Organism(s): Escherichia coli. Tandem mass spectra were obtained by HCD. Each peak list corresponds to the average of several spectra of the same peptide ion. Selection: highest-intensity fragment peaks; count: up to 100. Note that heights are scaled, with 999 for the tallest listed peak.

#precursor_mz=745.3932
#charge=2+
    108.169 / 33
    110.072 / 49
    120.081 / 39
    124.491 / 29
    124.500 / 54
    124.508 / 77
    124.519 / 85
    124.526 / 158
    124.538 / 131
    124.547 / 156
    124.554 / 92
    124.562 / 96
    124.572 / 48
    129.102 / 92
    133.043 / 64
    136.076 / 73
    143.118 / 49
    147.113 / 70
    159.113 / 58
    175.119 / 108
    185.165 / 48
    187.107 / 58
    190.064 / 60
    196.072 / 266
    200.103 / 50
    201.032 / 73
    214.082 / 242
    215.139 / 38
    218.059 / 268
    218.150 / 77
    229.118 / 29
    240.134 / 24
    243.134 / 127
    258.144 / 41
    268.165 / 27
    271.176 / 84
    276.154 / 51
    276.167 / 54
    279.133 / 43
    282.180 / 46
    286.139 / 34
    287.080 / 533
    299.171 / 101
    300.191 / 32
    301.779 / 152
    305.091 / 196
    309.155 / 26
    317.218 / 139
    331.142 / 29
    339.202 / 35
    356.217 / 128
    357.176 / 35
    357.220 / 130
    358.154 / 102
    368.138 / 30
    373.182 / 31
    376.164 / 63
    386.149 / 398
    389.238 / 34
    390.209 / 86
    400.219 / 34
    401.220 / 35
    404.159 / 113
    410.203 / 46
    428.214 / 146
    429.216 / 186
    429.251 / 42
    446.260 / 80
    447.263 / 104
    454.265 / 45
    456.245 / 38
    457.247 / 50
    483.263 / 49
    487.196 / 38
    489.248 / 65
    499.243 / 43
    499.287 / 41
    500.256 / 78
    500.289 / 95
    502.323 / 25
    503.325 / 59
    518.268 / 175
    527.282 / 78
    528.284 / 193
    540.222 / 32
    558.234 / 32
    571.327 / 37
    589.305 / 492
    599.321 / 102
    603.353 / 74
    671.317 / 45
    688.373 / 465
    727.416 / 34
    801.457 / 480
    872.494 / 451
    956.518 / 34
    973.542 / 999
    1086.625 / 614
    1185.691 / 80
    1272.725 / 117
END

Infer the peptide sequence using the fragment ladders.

The precursor at m/z 745.3932 with charge 2+ has a neutral mass of 1488.772 Da.

y series | from C-terminus | start H2O + H+ (19.018):
y1 175.119: +156.101 = R
y2 276.167: +101.048 = T
y3 390.209: +114.042 = N
y4 518.268: +128.059 = Q
y5 589.305: +71.037 = A
y6 688.373: +99.068 = V
y7 801.457: +113.084 = L/I
y8 872.494: +71.037 = A
y9 973.542: +101.048 = T
y10 1086.625: +113.083 = L/I
y11 1185.691: +99.066 = V
y12 1272.725: +87.034 = S
From the end of the y ladder to the whole peptide (MH+): 217.05 = tentatively C + N, order unknown

Stepping through the b ions from the N-terminus, beginning from a proton (1.007):
b2 218.059: +217.052 = tentatively C + N, order unknown
b3 305.091: +87.032 = S
b4 404.159: +99.068 = V

So far the sequence reads [217.052]SVLTALVAQNTR, with masses in place of the unread parts. L stands for leucine or isoleucine, which have the same mass.

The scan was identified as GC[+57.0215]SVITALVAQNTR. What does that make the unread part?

GC[+57.0215] weighs 217.052, for the gap of 217.052.
Total: 1488.772 Da calculated, 1488.772 Da from the precursor.

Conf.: very high, 99%
Peak annotations:
973.542	y9
1086.625	y10
287.080	b3-H2O
589.305	y5
801.457	y7
688.373	y6
872.494	y8
386.149	b4-H2O
218.059	b2
305.091	b3
518.268	y4
1272.725	y12
404.159	b4
175.119	y1
299.171	int(VAQ)
390.209	y3
1185.691	y11
500.256	y4-H2O
133.043	imm. C(cam)
376.164	a4
190.064	a2
187.107	int(SV)
159.113	int(SV-CO)
276.167	y2
200.103	int(AQ)
282.180	int(SVI-H2O)
671.317	b7-H2O
215.139	int(IT)
956.518	y9-NH3
300.191	int(SVI)
373.182	y3-NH3